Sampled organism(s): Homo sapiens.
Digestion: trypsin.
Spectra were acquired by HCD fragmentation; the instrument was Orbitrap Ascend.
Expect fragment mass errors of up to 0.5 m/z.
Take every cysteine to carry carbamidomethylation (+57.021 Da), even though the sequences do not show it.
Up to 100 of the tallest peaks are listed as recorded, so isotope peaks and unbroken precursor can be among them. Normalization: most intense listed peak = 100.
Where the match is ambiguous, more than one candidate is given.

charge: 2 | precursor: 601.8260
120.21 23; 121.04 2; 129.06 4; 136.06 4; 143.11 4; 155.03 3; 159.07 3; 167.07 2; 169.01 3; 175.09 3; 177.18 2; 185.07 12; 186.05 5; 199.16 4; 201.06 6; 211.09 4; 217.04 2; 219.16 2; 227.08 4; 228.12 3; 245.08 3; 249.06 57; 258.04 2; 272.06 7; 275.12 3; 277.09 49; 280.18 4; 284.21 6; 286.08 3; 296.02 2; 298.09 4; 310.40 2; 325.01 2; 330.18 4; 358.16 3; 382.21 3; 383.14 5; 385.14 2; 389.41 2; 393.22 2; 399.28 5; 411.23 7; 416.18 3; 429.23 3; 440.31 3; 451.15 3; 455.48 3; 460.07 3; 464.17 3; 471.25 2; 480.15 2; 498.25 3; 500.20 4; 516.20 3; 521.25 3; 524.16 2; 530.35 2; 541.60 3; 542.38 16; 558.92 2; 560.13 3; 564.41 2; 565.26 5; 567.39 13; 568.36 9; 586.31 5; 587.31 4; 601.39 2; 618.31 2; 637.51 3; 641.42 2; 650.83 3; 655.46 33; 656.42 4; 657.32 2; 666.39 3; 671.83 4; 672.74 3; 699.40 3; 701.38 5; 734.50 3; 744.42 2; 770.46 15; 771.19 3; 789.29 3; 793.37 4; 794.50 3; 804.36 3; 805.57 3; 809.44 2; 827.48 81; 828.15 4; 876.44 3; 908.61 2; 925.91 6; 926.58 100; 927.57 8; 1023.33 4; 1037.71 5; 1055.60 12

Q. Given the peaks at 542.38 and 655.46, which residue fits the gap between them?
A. gap=113.08; residue=leucine or isoleucine (L/I); residue mass=113.08

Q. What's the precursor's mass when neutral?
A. 1201.637 Da; that is (m/z − 1.00728) times 2.

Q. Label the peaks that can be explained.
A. [(185.07, "y1 +R[Label:13C(6)15N(4)]"), (411.23, "y3 +LI"), (542.38, "y4 +M"), (655.46, "y5 +I"), (770.46, "y6 +D"), (827.48, "y7 +G"), (926.58, "y8 +V"), (1055.60, "y9 +E"), (277.09, "b2 +FE"), (280.18, "y2-H2O"), (809.44, "y7-H2O"), (358.16, "b3-H2O"), (249.06, "a2"), (656.42, "y5 isotope"), (927.57, "y8 isotope")]

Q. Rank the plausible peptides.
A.
* FEVGDIMLIR[Label:13C(6)15N(4)]: 99%

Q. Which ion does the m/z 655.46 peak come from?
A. The signal at m/z 655.46 corresponds to y5, namely the last 5 residues (IMLIR), charge 1+.